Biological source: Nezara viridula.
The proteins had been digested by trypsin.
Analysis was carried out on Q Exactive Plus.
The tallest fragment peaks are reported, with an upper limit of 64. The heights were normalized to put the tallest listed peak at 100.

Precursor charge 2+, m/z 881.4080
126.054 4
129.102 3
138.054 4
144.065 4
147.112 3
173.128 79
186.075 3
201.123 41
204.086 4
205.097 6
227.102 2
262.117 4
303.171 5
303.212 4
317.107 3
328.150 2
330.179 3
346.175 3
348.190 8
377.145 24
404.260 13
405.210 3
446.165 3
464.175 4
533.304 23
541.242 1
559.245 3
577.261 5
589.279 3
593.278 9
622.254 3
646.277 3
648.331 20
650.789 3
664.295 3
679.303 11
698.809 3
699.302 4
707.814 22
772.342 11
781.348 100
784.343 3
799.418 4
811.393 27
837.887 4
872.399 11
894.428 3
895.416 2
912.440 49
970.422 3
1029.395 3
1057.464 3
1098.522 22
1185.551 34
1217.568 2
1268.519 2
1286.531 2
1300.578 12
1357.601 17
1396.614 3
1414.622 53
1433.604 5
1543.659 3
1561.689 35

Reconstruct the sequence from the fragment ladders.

The 2+ precursor ion, m/z 881.4080, has neutral mass 1760.801 Da.

y ladder, read from the C-terminal end, beginning with water plus a proton (19.018):
y1 147.112: +128.094 = K
y2 303.212: +156.100 = R
y3 404.260: +101.048 = T
y4 533.304: +129.044 = E
y5 648.331: +115.027 = D
y6 811.393: +163.062 = Y
y7 912.440: +101.047 = T
y8 1098.522: +186.082 = W
y9 1185.551: +87.029 = S
y10 1300.578: +115.027 = D
y11 1357.601: +57.023 = G
y12 1414.622: +57.021 = G
y13 1561.689: +147.067 = F
How far from the last y ion to MH+? 200.12 = a gap that may be L/I + S, or T + V (this step gives no order)

b ladder, starting at 1.007 for a proton, read from the N-terminus:
b2 201.123: +200.116 = a gap that may be L/I + S, or T + V (this step gives no order)
b3 348.190: +147.067 = F
b4 405.210: +57.020 = G
b6 577.261: +172.051 = a gap that may be D + G (this step gives no order)
b7 664.295: +87.034 = S

What the steps support is [gap 200.116]FGGDSWTYDETRK; they leave the rest open.

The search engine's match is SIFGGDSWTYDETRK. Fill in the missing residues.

SI accounts for the 200.116 gap (calc. 200.116).
Peptide mass: 1760.801 Da (calculated).

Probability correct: 99%
Peak identities:
m/z 147.112: y1
m/z 303.212: y2
m/z 404.260: y3
m/z 533.304: y4
m/z 648.331: y5
m/z 811.393: y6
m/z 912.440: y7
m/z 1098.522: y8
m/z 1185.551: y9
m/z 593.278: y9++
m/z 1300.578: y10
m/z 650.789: y10++
m/z 1357.601: y11
m/z 679.303: y11++
m/z 1414.622: y12
m/z 707.814: y12++
m/z 1561.689: y13
m/z 781.348: y13++
m/z 837.887: y14++
m/z 201.123: b2
m/z 348.190: b3
m/z 405.210: b4
m/z 577.261: b6
m/z 664.295: b7
m/z 129.102: y1-H2O
m/z 894.428: y7-H2O
m/z 895.416: y7-NH3
m/z 1396.614: y12-H2O
m/z 698.809: y12-H2O++
m/z 699.302: y12-NH3++
m/z 772.342: y13-H2O++
m/z 330.179: b3-H2O
m/z 559.245: b6-H2O
m/z 646.277: b7-H2O
m/z 173.128: a2
m/z 872.399: parent-H2O++
m/z 205.097: internal FG
m/z 262.117: internal FGG
m/z 317.107: internal GGDS
m/z 377.145: internal FGGD
m/z 446.165: internal GDSW